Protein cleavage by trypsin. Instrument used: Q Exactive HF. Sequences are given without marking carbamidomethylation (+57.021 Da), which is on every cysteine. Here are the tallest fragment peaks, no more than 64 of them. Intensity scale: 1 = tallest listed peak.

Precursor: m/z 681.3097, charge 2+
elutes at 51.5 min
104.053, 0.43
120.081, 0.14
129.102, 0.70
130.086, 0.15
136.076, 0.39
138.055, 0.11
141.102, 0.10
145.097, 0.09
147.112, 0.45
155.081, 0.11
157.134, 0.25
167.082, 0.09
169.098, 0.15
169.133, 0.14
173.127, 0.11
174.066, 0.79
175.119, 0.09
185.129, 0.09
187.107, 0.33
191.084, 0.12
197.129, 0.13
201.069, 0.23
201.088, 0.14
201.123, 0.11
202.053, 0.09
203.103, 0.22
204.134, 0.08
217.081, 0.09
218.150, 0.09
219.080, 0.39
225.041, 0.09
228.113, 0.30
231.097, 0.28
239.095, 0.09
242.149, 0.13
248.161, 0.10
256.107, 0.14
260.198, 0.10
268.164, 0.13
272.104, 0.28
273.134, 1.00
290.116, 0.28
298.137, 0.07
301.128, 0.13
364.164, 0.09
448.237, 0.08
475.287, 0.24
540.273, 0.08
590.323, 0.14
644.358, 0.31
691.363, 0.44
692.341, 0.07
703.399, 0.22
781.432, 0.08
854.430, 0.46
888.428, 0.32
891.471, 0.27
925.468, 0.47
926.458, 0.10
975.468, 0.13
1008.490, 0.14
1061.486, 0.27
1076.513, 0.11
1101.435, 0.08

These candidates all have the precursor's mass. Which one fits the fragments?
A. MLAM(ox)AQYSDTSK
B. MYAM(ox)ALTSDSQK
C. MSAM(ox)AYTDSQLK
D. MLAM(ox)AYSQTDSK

Answer: C
The counts of b and y ions that match are 1 for A, 1 for B, 9 for C and 1 for D.

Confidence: almost certain
Peaks accounted for: y1 = 147.112 | y2 = 260.198 | y4 = 475.287 | y5 = 590.323 | y6 = 691.363 | y7 = 854.430 | y8 = 925.468 | b2 = 219.080 | b3 = 290.116 | y1-H2O = 129.102 | y1-NH3 = 130.086 | b2-H2O = 201.069 | b3-H2O = 272.104 | a2 = 191.084 | Imm-M = 104.053 | Imm-Y = 136.076